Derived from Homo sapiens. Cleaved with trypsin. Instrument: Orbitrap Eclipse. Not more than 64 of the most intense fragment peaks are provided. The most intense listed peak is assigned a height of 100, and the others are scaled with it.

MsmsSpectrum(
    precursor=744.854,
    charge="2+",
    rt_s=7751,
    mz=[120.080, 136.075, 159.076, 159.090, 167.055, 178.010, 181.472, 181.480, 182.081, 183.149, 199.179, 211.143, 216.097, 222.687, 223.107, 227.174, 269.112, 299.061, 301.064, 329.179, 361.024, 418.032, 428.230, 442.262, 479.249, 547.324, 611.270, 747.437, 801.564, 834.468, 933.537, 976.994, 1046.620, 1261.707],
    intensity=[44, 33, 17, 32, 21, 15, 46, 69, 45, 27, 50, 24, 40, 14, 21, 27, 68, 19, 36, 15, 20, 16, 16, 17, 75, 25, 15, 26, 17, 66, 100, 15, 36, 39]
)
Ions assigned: 182.081: y1, 269.112: y2, 479.249: y4, 159.076: b2, 120.080: imm F, 136.075: imm Y
Best hit: SAFSNLFGGEPLSY
How sure: 0.75
Precursor neutral mass: 1487.693 Da